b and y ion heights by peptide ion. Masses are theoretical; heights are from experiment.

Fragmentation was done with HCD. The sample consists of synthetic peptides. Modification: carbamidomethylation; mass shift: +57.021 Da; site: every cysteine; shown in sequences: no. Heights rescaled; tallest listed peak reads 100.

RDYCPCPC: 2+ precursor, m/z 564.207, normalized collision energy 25
276.101:100.00 <y2>
852.313:83.20 <b6>
595.229:23.12 <b4>
533.185:7.01 <y4>
179.048:5.98 <y1>
436.132:2.08 <y3>
426.660:1.69 <b6 2+>
692.282:1.50 <b5>
435.199:1.27 <b3>
346.645:1.25 <b5 2+>
272.135:1.04 <b2>
298.118:1.03 <b4 2+>
693.215:0.45 <y5>

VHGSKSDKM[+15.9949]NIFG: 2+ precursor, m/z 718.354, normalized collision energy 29
237.135:100.00 <b2>
607.303:75.44 <b11 2+>
668.819:32.25 <y12 2+>
1199.573:27.29 <y11>
680.838:27.25 <b12 2+>
294.156:12.15 <b3>
550.761:11.93 <b10 2+>
223.108:10.57 <y2>
509.283:8.32 <b5>
381.188:8.07 <b4>

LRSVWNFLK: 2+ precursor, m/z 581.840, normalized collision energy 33
756.415:100.00 <b6>
903.484:80.62 <b7>
147.113:44.24 <y1>
1016.568:34.01 <b8>
260.197:23.44 <y2>
378.711:16.44 <b6 2+>
642.372:16.13 <b5>
456.293:10.97 <b4>
452.245:10.37 <b7 2+>
407.265:8.51 <y3>
893.488:8.17 <y7>
321.690:5.54 <b5 2+>
707.388:4.80 <y5>
521.308:4.14 <y4>
270.192:3.82 <b2>
525.298:1.50 <y8 2+>
508.787:1.39 <b8 2+>